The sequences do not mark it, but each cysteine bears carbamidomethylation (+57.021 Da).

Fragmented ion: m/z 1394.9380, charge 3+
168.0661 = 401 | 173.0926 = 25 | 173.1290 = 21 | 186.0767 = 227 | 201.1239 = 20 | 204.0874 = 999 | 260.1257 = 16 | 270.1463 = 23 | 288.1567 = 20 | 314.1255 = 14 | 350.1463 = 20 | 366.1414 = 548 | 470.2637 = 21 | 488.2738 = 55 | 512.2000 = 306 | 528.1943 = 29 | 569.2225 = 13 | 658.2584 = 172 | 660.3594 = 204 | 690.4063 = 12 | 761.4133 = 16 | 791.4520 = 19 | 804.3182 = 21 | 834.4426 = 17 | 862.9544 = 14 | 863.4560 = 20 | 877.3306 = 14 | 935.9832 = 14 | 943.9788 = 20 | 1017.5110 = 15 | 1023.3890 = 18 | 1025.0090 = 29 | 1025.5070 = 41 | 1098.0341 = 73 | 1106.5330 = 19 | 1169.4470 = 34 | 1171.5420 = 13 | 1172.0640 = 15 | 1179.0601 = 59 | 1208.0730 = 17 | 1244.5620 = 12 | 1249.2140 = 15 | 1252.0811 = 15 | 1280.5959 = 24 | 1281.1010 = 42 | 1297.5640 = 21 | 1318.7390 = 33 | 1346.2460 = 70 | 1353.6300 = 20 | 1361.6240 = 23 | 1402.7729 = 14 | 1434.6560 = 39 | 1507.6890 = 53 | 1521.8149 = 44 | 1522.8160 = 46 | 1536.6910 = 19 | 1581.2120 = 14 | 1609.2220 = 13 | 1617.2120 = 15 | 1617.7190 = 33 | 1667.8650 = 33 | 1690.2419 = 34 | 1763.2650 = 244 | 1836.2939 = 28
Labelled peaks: 690.4063 y6, 791.4520 y7, 168.0661 ox HexNAc-2H2O, 186.0767 ox HexNAc-H2O, 204.0874 ox HexNAc, 366.1414 ox HexHexNAc, 512.2000 ox HexHexNAcFuc, 528.1943 ox Hex2HexNAc, 761.4133 Y1^2, 834.4426 Y1+Fuc^2, 862.9544 Y2^2, 935.9832 Y2+Fuc^2, 943.9788 Y3^2, 1025.0090 Y4^2, 1318.7390 Y0, 1521.8149 Y1, 1667.8650 Y1+Fuc, 173.1290 internal-VT-CO, 201.1239 internal-VT, 270.1463 internal-VTS-H2O, 288.1567 internal-VTS, 863.4560 Y2^2 13C, 1025.5070 Y4^2 13C, 1522.8160 Y1 13C
ID: KWN[Glycan:HexNAc7Hex8Fuc1]VTSLETLK
Reliability: 90%
Modifications: an N-glycan of composition HexNAc7Hex8Fuc1 on N3 | Chemical formula: C170H280N22O97 | Monoisotopic mass: 4181.7654 Da | Mass error: +6.4 ppm | Explained intensity: 65% | Source protein: Mesothelin (MSLN, Q13421) | Position in protein: 386-396 | Measured neutral mass: 4181.792 Da

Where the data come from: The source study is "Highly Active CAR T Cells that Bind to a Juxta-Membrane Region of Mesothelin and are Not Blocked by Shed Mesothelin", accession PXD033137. This sample is of Homo sapiens origin. The study maps the protease cleavage sites that release shed mesothelin (MSLN) from cells, to support an antibody and CAR T cells that bind the juxta-membrane region. Shed MSLN was immunoaffinity-purified from patient ascites, fractionated and trypsin-digested to identify its C-terminal ends by LC-MS. Recorded for this sample: extract: anti-MSLN affinity-purified shed MSLN, trypsin digest; fraction: fraction 2. Digestion of the proteins employed trypsin. The data come from Orbitrap Fusion.